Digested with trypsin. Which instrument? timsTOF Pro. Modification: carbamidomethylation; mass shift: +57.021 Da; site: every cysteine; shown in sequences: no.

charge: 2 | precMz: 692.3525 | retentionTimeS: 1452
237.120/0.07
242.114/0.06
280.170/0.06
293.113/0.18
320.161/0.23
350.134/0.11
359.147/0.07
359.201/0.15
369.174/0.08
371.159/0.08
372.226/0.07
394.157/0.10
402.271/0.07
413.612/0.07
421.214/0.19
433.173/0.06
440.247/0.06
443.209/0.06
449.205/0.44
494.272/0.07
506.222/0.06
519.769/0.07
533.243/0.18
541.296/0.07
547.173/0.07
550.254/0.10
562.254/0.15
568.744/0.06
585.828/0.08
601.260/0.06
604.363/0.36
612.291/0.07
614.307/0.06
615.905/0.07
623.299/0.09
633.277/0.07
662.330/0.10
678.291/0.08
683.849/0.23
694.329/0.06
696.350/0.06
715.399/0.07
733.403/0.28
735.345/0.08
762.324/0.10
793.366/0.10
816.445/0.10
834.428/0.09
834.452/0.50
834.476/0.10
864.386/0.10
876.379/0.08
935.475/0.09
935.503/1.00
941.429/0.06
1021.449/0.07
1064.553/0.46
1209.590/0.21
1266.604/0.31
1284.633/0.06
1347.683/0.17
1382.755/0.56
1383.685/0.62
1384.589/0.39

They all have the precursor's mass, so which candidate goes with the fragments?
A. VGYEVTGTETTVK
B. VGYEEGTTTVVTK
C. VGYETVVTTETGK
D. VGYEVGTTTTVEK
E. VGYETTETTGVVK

E; VGYETTETTGVVK. b and y ions matched: 6 for A, 6 for B, 8 for C, 6 for D and 11 for E.

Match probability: 99%
Ions assigned: y9 (935.50), y8 (834.45), y10 (1064.55), b4 (449.21), y6 (604.36), y12-H2O (1266.60), y7 (733.40), b3 (320.16), precursor-NH3(2+) (683.85), y11-H2O (1209.59), internal YE (293.11), internal GYE (350.13), internal YET (394.16), b7-H2O (762.32), y8-H2O (816.45), b5 (550.25), y7-H2O (715.40), b10-H2O (1021.45), b6-H2O (633.28), y4 (402.27), y11(2+) (614.31), y12 (1284.63)